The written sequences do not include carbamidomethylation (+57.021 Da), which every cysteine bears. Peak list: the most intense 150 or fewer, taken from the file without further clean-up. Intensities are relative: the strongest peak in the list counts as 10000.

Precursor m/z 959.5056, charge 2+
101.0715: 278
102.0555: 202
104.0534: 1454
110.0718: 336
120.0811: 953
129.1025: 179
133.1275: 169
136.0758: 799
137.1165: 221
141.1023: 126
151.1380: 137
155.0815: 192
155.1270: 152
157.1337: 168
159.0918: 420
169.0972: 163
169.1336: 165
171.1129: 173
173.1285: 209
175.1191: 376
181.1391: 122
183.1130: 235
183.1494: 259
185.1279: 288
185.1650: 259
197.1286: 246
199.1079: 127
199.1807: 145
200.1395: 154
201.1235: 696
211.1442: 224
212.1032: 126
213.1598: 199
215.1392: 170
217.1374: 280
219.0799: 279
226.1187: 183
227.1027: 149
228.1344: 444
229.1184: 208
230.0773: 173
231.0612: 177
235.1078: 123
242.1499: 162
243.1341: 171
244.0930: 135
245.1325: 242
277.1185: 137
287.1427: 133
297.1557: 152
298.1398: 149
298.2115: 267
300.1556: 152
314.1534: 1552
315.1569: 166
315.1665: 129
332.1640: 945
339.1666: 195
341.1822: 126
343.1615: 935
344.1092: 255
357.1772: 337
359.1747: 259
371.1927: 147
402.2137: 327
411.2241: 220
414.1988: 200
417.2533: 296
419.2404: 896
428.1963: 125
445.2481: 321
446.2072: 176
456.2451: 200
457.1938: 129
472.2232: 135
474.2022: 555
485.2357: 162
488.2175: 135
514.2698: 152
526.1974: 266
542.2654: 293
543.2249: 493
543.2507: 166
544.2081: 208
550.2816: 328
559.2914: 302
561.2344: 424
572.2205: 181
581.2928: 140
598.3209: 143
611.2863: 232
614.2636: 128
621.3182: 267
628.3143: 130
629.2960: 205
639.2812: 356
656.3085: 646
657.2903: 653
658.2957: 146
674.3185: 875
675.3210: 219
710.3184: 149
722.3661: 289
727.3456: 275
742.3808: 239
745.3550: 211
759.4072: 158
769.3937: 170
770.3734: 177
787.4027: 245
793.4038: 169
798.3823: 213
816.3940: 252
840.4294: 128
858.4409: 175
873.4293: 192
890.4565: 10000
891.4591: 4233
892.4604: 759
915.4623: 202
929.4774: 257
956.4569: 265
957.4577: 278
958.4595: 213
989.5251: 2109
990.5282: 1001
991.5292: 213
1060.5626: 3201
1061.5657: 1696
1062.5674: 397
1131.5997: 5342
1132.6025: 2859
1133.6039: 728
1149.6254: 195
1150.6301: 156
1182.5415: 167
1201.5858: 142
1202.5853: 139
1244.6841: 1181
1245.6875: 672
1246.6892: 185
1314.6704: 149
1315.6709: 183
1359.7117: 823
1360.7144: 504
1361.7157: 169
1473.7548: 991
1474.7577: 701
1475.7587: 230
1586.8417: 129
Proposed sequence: LSMLNDIAAVPATAMPFR (confident, 99%)
Modified residues: none; Molecular formula: C85H140N22O24S2; Mass error: +6.0 ppm; Matched intensity: 80%; Cleavages seen: 15 of 17; Protein match: Fatty acid synthase (FASN, P49327); Taxon: Homo sapiens; Precursor neutral mass: 1916.997 Da; Order taken from the database: L1-S2, P16-F17
Assigned peaks: 104.0534 = imm M, 120.0811 = imm F, 141.1023 = internal PA-CO, 157.1337 = internal IA-CO, 169.0972 = internal PA, 169.1336 = internal VP-CO, 171.1129 = internal AV, 173.1285 = a2, 175.1191 = y1, 183.1130 = b2-H2O, 185.1279 = internal IA, 197.1286 = internal VP, 200.1395 = internal LN-CO, 201.1235 = b2, 217.1374 = internal ML-CO, 219.0799 = internal SM, 228.1344 = internal LN, 229.1184 = internal DI, 230.0773 = internal ND, 242.1499 = internal AAV, 245.1325 = internal ML, 300.1556 = internal DIA, 314.1534 = b3-H2O, 315.1569 = b3-H2O M+1, 332.1640 = b3, 341.1822 = internal PATA, 343.1615 = internal LND, 359.1747 = internal MLN, 371.1927 = internal DIAA, 402.2137 = y3-NH3, 414.1988 = internal NDIA, 417.2533 = a4, 419.2404 = y3, 445.2481 = b4, 446.2072 = internal SMLN, 456.2451 = internal LNDI, 472.2232 = internal PATAM, 474.2022 = internal MLND, 542.2654 = b5-NH3, 550.2816 = y4, 559.2914 = b5, 621.3182 = y5, 656.3085 = b6-H2O, 657.2903 = b6-NH3, 658.2957 = b6-NH3 M+1, 674.3185 = b6, 675.3210 = b6 M+1, 722.3661 = y6, 759.4072 = a7, 769.3937 = b7-H2O, 770.3734 = b7-NH3, 787.4027 = b7, 793.4038 = y7, 840.4294 = b8-H2O, 858.4409 = b8, 873.4293 = y8-NH3, 890.4565 = y8, 891.4591 = y8 M+1, 892.4604 = y8 M+2, 929.4774 = b9, 989.5251 = y9, 990.5282 = y9 M+1, 991.5292 = y9 M+2, 1060.5626 = y10, 1061.5657 = y10 M+1, 1062.5674 = y10 M+2, 1131.5997 = y11, 1132.6025 = y11 M+1, 1133.6039 = y11 M+2, 1244.6841 = y12, 1245.6875 = y12 M+1, 1246.6892 = y12 M+2, 1359.7117 = y13, 1360.7144 = y13 M+1, 1361.7157 = y13 M+2, 1473.7548 = y14, 1474.7577 = y14 M+1, 1475.7587 = y14 M+2, 1586.8417 = y15

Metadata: Origin (species): Homo sapiens. Recorded for this sample: strain: SH-SY5Y; material: cells; genotype: tetracycline-inducible TrkA expression, induced; treatment: NGF, unstimulated control (SILAC mix); method: Q Exactive, triple SILAC labelling; silac time points: 0, 10, 45 min. Fragmented by HCD.